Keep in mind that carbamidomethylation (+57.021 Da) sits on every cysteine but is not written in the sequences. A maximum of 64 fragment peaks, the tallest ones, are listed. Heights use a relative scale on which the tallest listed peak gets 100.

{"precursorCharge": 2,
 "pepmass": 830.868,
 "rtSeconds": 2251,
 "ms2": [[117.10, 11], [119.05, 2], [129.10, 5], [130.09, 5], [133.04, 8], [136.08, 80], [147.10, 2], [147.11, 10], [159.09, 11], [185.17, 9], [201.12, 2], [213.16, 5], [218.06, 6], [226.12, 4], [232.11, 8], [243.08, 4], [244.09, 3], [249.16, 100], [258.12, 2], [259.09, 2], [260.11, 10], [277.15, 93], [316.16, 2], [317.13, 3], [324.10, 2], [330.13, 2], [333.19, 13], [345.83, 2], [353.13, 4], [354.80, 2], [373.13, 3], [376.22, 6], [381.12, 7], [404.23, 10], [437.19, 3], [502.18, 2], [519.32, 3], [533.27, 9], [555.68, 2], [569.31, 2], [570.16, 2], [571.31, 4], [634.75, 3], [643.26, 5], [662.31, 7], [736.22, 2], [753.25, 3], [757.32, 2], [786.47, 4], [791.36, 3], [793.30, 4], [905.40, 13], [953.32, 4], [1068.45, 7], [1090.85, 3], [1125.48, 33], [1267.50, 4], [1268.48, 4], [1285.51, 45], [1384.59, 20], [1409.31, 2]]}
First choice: YLVCGYNEEEAWK
ID confidence: secure, 99%
Modifications: only the fixed ones | Elemental formula: C75H105N17O24S | Explained intensity: 87% | Cleavages seen: 11 of 12 | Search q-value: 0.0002 | Neutral mass: 1659.721 Da | Cleavage: one end was not made by the enzyme
Assignments:
249.16  a2
277.15  b2
136.08  Y immonium
1285.51  y10
1125.48  y9
1384.59  y11
333.19  y2
905.40  y7
159.09  W immonium
147.11  y1
260.11  int(VC)
404.23  y3
533.27  y4
185.17  int(LV-CO)
133.04  C(cam) immonium
232.11  int(VC-CO)
381.12  int(CGY)
1068.45  y8
662.31  y5
218.06  int(CG)
376.22  b3
643.26  y10^2
130.09  y1-NH3
213.16  int(LV)
129.10  y1-H2O
1268.48  y10-NH3
1267.50  y10-H2O
373.13  int(NEE)
244.09  int(NE)
634.75  y10-NH3^2
791.36  y6
317.13  int(VCG)
330.13  int(EEA)
316.16  y2-NH3
258.12  int(AW)

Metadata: The protease used was trypsin. Tandem mass spectra were obtained on Q Exactive HF by means of HCD fragmentation.